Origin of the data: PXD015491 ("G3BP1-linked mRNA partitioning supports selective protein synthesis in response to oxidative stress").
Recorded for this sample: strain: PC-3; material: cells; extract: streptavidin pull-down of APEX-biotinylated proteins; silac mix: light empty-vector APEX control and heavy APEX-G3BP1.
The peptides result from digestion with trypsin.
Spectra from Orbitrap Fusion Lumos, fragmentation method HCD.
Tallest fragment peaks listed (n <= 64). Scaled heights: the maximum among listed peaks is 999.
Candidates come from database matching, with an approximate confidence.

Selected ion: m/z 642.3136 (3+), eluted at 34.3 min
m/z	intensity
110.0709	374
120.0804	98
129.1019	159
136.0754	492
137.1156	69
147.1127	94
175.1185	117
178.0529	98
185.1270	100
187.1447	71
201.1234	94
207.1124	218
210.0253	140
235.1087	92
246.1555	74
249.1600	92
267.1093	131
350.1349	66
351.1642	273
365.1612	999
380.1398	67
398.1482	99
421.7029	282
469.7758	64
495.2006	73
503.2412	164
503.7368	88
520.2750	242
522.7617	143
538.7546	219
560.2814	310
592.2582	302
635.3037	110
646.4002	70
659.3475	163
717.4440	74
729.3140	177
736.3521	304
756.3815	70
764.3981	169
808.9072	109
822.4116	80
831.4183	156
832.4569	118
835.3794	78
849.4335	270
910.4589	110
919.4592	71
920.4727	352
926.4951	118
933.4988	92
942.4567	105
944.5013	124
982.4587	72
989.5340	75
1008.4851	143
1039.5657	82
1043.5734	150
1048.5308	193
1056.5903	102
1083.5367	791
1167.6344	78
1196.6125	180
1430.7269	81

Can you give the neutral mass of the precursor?
1923.919 Da, calculated as (m/z − 1.00728) × 3.

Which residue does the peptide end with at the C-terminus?
Arginine, R.

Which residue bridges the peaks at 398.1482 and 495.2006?
The residue matching the gap of 97.0524 is proline (P), residue mass 97.0528.

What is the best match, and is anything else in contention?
{"HEMPPHIYAITDTAYR(+10)": "99%"}

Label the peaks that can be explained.
185.1270 [y1] | 520.2750 [y4] | 635.3037 [y5] | 736.3521 [y6] | 849.4335 [y7] | 920.4727 [y8] | 1083.5367 [y9] | 1196.6125 [y10] | 1430.7269 [y12] | 764.3981 [y13++] | 267.1093 [b2] | 398.1482 [b3] | 495.2006 [b4] | 592.2582 [b5] | 729.3140 [b6] | 365.1612 [b6++] | 421.7029 [b7++] | 503.2412 [b8++] | 538.7546 [b9++] | 831.4183 [y7-H2O] | 380.1398 [b3-H2O] | 207.1124 [YA-CO internal] | 235.1087 [YA internal] | 110.0709 [H immonium] | 136.0754 [Y immonium]

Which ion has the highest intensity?
m/z 365.1612: b6++, the first 6 residues (HEMPPH), charge 2+.

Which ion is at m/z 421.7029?
The peak at m/z 421.7029 is b7++: the first 7 residues (HEMPPHI), charge 2+.

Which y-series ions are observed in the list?
y1, y4, y5, y6, y7, y8, y9, y10, y12 and y13.

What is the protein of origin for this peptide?
Myosin-9 (MYH9, P35579), residues 144 to 159.